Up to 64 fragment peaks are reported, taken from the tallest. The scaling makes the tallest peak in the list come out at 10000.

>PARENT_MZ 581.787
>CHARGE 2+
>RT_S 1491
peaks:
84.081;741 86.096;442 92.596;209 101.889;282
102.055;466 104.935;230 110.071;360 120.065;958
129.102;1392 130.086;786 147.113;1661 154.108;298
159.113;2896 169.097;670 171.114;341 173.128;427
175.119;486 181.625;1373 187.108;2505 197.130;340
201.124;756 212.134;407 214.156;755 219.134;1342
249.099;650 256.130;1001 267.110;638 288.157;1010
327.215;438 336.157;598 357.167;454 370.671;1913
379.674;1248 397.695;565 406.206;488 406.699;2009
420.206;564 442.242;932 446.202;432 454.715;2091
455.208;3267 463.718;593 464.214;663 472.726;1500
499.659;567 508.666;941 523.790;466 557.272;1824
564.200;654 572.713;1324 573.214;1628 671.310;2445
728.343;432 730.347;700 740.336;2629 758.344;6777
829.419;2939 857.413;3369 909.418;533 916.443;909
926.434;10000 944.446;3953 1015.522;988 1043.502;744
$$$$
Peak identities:
120.065  y1
219.134  y2
327.215  b3
442.242  b4
557.272  b5
671.310  b6
336.157  b6++
758.344  b7
379.674  b7++
857.413  b8
944.446  b9
472.726  b9++
1043.502  b10
102.055  y1-H2O
201.124  y2-H2O
288.157  y3-H2O
740.336  b7-H2O
370.671  b7-H2O++
420.206  b8-H2O++
926.434  b9-H2O
463.718  b9-H2O++
464.214  b9-NH3++
730.347  a7
829.419  a8
916.443  a9
1015.522  a10
159.113  int SV-CO
169.097  int SV-H2O
171.114  int VA
187.108  int SV
Suggested sequence: RVADDNSVSVT (99%)
PTMs: none
Molecular formula: C46H79N15O20
Matched intensity: 67%
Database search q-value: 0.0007
Specificity: one end was not made by the enzyme
Order taken from the database: R1-A3

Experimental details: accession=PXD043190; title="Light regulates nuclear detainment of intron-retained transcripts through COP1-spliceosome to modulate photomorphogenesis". Taxon: Arabidopsis thaliana. Experimental condition: genotype: DCS2 overexpression (YFP tag); treatment: immunoprecipitation bait DCS2 (YFP tag). Digestion: trypsin. How were the spectra acquired? On Orbitrap Fusion, using HCD.